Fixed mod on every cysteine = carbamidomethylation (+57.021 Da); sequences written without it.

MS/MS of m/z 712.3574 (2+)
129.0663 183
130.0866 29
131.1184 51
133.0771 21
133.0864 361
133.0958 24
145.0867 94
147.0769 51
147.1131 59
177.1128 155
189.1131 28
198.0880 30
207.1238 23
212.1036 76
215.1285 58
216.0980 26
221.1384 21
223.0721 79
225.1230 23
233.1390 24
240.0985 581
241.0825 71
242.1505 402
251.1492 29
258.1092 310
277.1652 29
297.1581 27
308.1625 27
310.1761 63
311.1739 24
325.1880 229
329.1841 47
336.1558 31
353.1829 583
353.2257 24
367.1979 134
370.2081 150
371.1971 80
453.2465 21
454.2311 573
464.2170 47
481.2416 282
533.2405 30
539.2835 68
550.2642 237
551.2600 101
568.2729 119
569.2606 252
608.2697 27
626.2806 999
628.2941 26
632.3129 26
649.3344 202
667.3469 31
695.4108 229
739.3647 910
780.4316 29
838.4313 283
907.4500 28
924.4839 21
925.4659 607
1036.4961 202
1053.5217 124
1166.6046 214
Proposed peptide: EQLQSVLGN[+0.9840]SGYK - 0.99
Modified residues: deamidation on N9; Formula: C61H98N16O23; Calculated monoisotopic mass: 1422.6991 Da; Precursor mass error: +0.8 ppm; Matched intensity: 73%; Cleavages seen: 11 of 12; Source protein: ATPase PAAT (PAAT, Q9H8K7); Taxon: Homo sapiens; Measured neutral mass: 1422.700 Da
Interpreted peaks: y1-NH3 130.0866 | y1 147.1131 | QS-H2O internal 198.0880 | QS internal 216.0980 | b2-H2O 240.0985 | b2-NH3 241.0825 | QL internal 242.1505 | b2 258.1092 | y2 310.1761 | LQS-H2O internal 311.1739 | LQS internal 329.1841 | b3-H2O 353.1829 | y3 367.1979 | QLQ internal 370.2081 | b3 371.1971 | y4 454.2311 | b4-H2O 481.2416 | b5-H2O 568.2729 | y5 569.2606 | y6-H2O 608.2697 | y6 626.2806 | b6-H2O 667.3469 | y7 739.3647 | b7-H2O 780.4316 | y8 838.4313 | y9-H2O 907.4500 | y9 925.4659 | y10-NH3 1036.4961 | y10 1053.5217 | y11 1166.6046

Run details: The sample material stems from Homo sapiens. The fragments were produced by HCD.